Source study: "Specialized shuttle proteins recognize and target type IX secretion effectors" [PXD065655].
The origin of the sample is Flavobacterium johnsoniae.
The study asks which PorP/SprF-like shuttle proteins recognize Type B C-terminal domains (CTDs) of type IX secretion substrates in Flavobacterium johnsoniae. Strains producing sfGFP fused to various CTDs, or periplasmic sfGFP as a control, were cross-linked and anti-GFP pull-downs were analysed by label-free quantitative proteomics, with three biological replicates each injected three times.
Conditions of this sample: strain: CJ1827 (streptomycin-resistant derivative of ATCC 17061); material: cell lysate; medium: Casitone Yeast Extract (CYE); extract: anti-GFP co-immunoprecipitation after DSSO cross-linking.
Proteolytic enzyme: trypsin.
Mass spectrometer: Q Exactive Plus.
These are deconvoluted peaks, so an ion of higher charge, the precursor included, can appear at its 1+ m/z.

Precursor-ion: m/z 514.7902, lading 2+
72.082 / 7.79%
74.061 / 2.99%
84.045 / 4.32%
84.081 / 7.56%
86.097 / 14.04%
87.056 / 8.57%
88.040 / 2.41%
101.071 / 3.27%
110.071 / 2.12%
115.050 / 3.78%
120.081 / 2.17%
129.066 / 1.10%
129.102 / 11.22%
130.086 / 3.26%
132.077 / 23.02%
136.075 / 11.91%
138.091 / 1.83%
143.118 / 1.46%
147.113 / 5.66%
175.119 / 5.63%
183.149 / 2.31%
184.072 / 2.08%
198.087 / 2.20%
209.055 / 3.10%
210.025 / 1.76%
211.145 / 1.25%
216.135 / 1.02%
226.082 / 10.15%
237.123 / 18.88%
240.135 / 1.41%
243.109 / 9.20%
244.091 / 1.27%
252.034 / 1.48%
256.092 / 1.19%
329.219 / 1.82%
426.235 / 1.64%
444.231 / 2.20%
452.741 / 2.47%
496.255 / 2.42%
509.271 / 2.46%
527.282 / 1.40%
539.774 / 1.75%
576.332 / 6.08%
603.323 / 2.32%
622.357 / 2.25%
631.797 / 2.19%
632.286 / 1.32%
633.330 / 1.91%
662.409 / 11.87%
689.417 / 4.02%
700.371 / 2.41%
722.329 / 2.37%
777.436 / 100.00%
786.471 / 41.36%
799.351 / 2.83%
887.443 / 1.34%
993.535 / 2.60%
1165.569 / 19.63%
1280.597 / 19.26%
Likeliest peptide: NQPLSQTIK (99%)
Molecular formula: C44H77N13O15; Mass error: -0.4 ppm; Intensity explained: 32%; Source protein: Thioredoxin-like (SAMN05444388_1257, A0A1M5W811); Organism: Flavobacterium johnsoniae; Measured neutral mass: 1027.566 Da; Stretches of unproven order: N1-Q2, S5-I8
Marked peaks:
- imm T, 74.061
- imm Q-NH3, 84.045
- imm K-NH3, 84.081
- imm L/I, 86.097
- a1, 87.056
- imm Q, 101.071
- y1-H2O, 129.102
- y1-NH3, 130.086
- y1, 147.113
- b2-NH3, 226.082
- b2, 243.109
- int. QPLS, 426.235
- int. PLSQT, 527.282
- y5, 576.332
- y6, 689.417
- y7, 786.471